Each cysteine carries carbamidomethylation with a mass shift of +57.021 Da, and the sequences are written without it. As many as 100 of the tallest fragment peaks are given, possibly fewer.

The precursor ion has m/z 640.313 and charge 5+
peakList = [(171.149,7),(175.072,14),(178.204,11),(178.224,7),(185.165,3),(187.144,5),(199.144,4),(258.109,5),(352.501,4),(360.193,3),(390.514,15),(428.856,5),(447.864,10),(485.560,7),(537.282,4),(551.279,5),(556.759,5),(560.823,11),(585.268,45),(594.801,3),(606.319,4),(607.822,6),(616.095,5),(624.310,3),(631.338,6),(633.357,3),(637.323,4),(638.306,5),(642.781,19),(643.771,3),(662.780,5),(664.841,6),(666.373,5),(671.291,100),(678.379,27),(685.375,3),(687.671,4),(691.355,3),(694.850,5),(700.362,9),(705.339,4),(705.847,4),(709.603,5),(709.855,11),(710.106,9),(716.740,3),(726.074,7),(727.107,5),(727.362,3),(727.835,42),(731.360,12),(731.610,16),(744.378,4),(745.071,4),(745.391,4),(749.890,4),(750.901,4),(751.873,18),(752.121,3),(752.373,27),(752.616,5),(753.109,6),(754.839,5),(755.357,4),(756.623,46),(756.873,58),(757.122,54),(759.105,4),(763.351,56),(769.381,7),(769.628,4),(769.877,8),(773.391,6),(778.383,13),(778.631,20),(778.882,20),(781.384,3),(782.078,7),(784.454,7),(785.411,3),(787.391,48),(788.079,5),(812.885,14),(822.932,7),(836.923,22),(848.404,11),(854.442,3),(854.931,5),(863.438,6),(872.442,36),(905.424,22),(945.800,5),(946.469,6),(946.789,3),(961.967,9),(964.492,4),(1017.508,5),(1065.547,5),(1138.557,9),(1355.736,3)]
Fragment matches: {"755.36": "y5+", "352.50": "y7+++ +HY", "556.76": "y8++ +G", "585.27": "y9++ +G", "390.51": "y9+++", "642.78": "y10++ +D", "428.86": "y10+++", "671.29": "y11++ +G", "447.86": "y11+++", "727.84": "y12++ +L", "485.56": "y12+++", "763.35": "y13++ +A", "812.89": "y14++ +V", "848.40": "y15++ +A", "905.42": "y16++ +N", "961.97": "y17++ +L", "945.80": "y24+++", "175.07": "b2+ +SS", "1138.56": "b10+", "638.31": "b11++ +H", "694.85": "b12++ +L", "751.87": "b13++ +N", "787.39": "b14++ +A", "836.92": "b15++ +V", "872.44": "b16++ +A", "662.78": "y11-NH3++", "754.84": "y13-NH3++", "258.11": "b3-H2O+", "778.38": "b14-H2O++", "778.88": "b14-NH3++", "863.44": "b16-H2O++", "752.37": "b13++ M+1"}
Plausible peptides: {"SSTSPDRIFFHLNAVALGDGGHYTCRYR": "99%"}
Mods: only the fixed ones; Backbone bonds with an ion: 15 of 27; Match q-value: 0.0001; Species: Macaca mulatta; Residues the ladder does not order: T3-S4, P5-F10, H22-Y23, T24-R28

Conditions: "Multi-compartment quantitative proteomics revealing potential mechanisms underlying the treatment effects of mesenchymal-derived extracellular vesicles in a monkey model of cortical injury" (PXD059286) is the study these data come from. The sample comes from Macaca mulatta. The sample: material: depleted plasma; health: cortical injury of primary motor cortex; time: 14 days after injury (before second infusion). The digesting enzyme was trypsin. Mass spectrometer: Orbitrap Fusion Lumos. Fragmentation method: HCD.